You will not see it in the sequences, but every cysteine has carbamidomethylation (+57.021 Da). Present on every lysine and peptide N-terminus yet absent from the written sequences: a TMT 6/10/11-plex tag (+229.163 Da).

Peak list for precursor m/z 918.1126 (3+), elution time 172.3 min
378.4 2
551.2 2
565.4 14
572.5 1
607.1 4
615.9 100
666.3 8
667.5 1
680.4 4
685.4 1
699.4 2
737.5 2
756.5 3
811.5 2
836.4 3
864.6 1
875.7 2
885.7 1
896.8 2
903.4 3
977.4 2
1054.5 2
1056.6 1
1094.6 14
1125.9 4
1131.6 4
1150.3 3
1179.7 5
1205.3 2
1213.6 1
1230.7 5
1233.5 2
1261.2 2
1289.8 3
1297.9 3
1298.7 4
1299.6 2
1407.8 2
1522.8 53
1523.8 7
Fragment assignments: 565.4 = y5; 615.9 = y11 2+; 666.3 = y17 3+; 680.4 = y6; 685.4 = b5; 756.5 = b6; 903.4 = b7; 977.4 = y9; 1094.6 = b18 2+; 1131.6 = b9; 1179.7 = b20 2+; 1230.7 = y11; 1289.8 = b22 2+; 1407.8 = b11; 1522.8 = b12; 1523.8 = b12 M+1
Putative IDs:
1) GGPPFAFVEFEDPRD[Dehydrated]AEDAVYGR (prob. 55%)
2) GGPPFAFVEFEDPRDAE[Dehydrated]DAVYGR (prob. 25%)
3) GGPPFAFVEFEDPRDAED[Dehydrated]AVYGR (prob. 10%)
Positional isomers that this scan does not fully resolve.
Species: Homo sapiens
Measured neutral mass: 2751.316 Da

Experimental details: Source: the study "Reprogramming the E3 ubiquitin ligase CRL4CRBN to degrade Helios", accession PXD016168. Organism: Homo sapiens. Sample conditions: run type: fraction series; strain: Jurkat; material: cells; health: T-cell acute lymphoblastic leukemia cell line; time: 4 hours; tmt channels: vehicle (DMSO) x3, ALV1 1 µM, ALV2 1 µM; fraction: 11. Proteins were digested with trypsin. The fragmentation method was CID, and the measurements were made on Orbitrap Fusion Lumos. Fragments were measured at unit resolution, so match them within 0.5 m/z.